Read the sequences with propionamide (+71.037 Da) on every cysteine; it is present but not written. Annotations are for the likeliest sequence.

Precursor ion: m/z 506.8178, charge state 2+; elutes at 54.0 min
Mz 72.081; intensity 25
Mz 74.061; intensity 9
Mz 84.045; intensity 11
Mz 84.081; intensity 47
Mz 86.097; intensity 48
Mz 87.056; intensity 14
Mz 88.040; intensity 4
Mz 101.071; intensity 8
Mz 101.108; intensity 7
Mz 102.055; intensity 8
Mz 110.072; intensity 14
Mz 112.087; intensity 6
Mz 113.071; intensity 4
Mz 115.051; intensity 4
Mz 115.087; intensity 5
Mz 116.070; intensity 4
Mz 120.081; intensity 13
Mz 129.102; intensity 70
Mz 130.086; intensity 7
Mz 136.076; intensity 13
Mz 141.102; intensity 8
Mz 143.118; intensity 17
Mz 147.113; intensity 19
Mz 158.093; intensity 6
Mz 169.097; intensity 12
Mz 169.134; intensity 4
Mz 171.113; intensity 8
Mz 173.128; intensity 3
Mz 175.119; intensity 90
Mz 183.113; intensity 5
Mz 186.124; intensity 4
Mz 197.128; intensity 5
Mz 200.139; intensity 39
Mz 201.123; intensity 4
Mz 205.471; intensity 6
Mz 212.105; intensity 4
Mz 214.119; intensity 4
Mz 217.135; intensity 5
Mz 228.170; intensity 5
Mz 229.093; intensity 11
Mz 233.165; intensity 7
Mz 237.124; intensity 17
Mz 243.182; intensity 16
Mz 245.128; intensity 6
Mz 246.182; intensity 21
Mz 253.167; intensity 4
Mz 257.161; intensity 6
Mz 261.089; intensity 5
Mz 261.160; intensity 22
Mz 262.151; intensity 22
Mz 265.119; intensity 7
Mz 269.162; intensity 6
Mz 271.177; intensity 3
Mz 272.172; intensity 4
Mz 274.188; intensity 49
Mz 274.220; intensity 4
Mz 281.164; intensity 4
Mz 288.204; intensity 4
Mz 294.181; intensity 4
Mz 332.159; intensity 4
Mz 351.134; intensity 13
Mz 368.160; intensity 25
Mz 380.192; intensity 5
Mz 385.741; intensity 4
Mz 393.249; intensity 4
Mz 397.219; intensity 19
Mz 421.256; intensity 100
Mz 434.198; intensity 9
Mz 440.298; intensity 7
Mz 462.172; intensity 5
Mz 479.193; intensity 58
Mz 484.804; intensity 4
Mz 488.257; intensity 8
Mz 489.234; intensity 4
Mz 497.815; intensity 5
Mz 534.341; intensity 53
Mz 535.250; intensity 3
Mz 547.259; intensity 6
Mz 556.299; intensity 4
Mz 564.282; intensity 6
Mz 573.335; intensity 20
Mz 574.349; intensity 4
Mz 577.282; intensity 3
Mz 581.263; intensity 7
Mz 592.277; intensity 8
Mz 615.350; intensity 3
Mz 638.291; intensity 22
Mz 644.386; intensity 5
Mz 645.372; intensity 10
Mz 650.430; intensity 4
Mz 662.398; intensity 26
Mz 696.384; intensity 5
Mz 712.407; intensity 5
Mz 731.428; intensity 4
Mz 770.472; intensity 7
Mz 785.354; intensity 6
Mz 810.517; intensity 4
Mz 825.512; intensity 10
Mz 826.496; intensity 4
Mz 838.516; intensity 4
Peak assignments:
y1	175.12
y5	573.34
b2	171.11
b4	440.30
b6	650.43
b8	838.52
y1-NH3	158.09
y6-NH3	712.41
a2	143.12
a8	810.52
precursor-H2O^2+	497.82
imm(T)	74.06
imm(L/I)	86.10
imm(R-NH3)	112.09
Candidate: GILRPLSTR 0.90
PTMs: none | Share of listed intensity explained: 18% | Cleavages seen: 4 of 8 | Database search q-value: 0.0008 | Protein's organism: Homo sapiens | Measured neutral mass: 1011.621 Da

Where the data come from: Organism: Homo sapiens. Proteolytic enzyme: trypsin. Instrument = Q Exactive HF; fragmentation = HCD.